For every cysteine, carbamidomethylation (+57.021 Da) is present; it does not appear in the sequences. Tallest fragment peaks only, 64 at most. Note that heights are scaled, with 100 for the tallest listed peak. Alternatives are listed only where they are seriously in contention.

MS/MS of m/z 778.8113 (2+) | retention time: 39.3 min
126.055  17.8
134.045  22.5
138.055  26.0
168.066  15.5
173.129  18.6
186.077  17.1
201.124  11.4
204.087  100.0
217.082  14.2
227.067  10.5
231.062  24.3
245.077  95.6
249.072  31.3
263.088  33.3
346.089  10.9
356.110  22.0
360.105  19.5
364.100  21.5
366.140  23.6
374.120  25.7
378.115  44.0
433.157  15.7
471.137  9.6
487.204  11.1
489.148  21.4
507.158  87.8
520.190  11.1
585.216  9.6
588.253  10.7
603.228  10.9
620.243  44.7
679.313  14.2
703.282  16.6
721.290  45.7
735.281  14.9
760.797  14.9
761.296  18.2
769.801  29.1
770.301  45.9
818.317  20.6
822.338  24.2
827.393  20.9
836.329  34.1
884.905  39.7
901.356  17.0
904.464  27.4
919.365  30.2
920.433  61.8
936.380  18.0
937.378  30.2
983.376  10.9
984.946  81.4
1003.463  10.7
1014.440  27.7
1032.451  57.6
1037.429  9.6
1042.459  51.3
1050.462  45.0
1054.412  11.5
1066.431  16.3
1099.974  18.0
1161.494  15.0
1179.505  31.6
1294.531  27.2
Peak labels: 134.045 y1; 263.088 y2; 378.115 y3; 507.158 y4; 620.243 y5; 721.290 y6; 822.338 y7; 936.380 y8; 1037.429 y9; 217.082 b2; 433.157 b4; 520.190 b5; 735.281 b7; 836.329 b8; 937.378 b9; 1050.462 b10; 1179.505 b11; 1294.531 b12; 245.077 y2-H2O; 360.105 y3-H2O; 489.148 y4-H2O; 703.282 y6-H2O; 603.228 b6-H2O; 818.317 b8-H2O; 919.365 b9-H2O; 1032.451 b10-H2O; 1161.494 b11-H2O; 769.801 precursor-H2O^2; 770.301 precursor-NH3^2; 356.110 internal EDE-H2O; 374.120 internal EDE; 487.204 internal IEDE
Best hit: ESSESTNTTIEDED (firm, 99%)
Elemental formula: C59H93N15O34
Monoisotopic mass: 1555.6009 Da
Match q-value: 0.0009
Peptide ends: one end was not made by the enzyme

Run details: The study develops StrucGP, an algorithm for interpreting site-specific N-glycan structures on intact glycopeptides from tandem mass spectra. Intact glycopeptides from mouse brain, Drosophila cells and a mixture of four standard glycoproteins were analysed, using different combinations of desalting and enrichment columns and exoglycosidase digestions (sialidase, fucosidase, hexosaminidase, galactosidase) to validate the structure assignments. Experimental condition: organism: Mus musculus; material: brain; treatment: sialidase. The proteins had been digested by trypsin. Recorded with HCD fragmentation (instrument: Orbitrap Fusion Lumos).